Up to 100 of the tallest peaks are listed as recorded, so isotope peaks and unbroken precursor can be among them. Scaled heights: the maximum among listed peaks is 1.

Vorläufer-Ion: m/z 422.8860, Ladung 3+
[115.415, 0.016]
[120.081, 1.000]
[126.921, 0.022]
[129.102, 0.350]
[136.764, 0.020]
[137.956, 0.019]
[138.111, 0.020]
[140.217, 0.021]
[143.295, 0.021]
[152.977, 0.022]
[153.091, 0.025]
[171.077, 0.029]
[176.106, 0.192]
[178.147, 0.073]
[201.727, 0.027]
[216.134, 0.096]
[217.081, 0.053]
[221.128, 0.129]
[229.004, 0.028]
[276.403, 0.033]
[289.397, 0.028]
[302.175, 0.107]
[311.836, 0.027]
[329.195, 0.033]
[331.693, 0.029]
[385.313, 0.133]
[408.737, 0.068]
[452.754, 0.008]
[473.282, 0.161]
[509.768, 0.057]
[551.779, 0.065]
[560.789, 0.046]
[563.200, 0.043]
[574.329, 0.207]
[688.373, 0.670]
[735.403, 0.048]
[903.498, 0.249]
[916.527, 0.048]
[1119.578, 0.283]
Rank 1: FTDSKNTGRQL
Match probability: 99%
Next best: none found
Formula: C53H87N17O19
Calculated mass: 1265.6364 Da
Precursor error: -0.2 ppm
Share of listed intensity explained: 67%
Cleavages seen: 7 of 10
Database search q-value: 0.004
Taxon: Homo sapiens
Order not shown by the fragments: G8-L11
Peak identities: 473.282 y4, 574.329 y5, 688.373 y6, 408.737 y7^2+, 903.498 y8, 509.768 y9^2+, 1119.578 y10, 551.779 y10-17^2+, 221.128 a2, 216.134 internal-SK, 217.081 internal-TD, 120.081 imm(F)

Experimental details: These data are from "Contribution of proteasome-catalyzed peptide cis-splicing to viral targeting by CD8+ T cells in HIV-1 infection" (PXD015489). Derived from Homo sapiens. Conditions of this sample: strain: CD4.221 HLA-C*03:03 transfectant; material: B cell line cells; treatment: HIV-1 NL4-3 infection; extract: HLA class I-bound peptides (W6/32 immunoprecipitation). Data were acquired on peptides that had not been treated with a protease. Instrument for these spectra: Orbitrap Fusion Lumos.